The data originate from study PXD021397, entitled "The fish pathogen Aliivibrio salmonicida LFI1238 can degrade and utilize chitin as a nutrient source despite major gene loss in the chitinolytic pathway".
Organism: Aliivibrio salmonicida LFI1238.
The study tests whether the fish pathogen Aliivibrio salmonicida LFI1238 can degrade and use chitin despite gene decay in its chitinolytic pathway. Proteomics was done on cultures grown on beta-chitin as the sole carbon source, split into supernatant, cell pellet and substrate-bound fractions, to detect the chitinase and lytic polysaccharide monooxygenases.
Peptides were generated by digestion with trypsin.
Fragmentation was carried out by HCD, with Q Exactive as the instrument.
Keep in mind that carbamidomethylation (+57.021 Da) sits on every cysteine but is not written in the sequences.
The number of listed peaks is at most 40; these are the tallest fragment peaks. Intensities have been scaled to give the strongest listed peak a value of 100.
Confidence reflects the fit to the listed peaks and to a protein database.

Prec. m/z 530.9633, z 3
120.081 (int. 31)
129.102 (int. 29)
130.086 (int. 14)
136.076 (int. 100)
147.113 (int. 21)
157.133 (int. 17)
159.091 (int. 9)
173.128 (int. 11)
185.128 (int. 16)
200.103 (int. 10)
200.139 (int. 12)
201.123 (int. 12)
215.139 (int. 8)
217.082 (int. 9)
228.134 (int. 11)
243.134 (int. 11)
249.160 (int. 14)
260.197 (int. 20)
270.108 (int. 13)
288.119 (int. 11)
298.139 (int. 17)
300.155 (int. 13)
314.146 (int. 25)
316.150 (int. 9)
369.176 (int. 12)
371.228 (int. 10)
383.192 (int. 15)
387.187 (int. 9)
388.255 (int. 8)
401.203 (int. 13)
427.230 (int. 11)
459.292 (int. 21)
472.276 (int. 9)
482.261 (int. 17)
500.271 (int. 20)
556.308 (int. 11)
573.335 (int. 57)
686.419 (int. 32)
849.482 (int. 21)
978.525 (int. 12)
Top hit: LADTVIEYLNAQIK
Certainty: 99%
Modifications: none; Monoisotopic mass: 1589.8665 Da; Error: +1.0 ppm; Matched intensity: 91%; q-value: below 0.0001; Measured neutral mass: 1589.868 Da
Fragment matches: {"129.102": "y1-H2O+", "130.086": "y1-NH3+", "136.076": "imm. Y", "147.113": "y1+", "157.133": "a2+", "173.128": "int(TV-CO)", "185.128": "b2+", "200.103": "int(AQ)", "200.139": "int(LN-CO)", "201.123": "int(TV)", "215.139": "int(IE-CO)", "217.082": "int(DT)", "228.134": "int(LN)", "243.134": "int(IE)", "260.197": "y2+", "270.108": "int(ADT-H2O)", "288.119": "int(ADT)", "298.139": "int(DTV-H2O)", "300.155": "b3+", "314.146": "int(NAQ)", "316.150": "int(DTV)", "371.228": "y3-NH3+", "383.192": "b4-H2O+", "387.187": "int(ADTV)", "388.255": "y3+", "401.203": "b4+", "427.230": "int(LNAQ)", "459.292": "y4+", "472.276": "a5+", "482.261": "b5-H2O+", "500.271": "b5+", "556.308": "y5-NH3+", "573.335": "y5+", "686.419": "y6+", "849.482": "y7+", "978.525": "y8+"}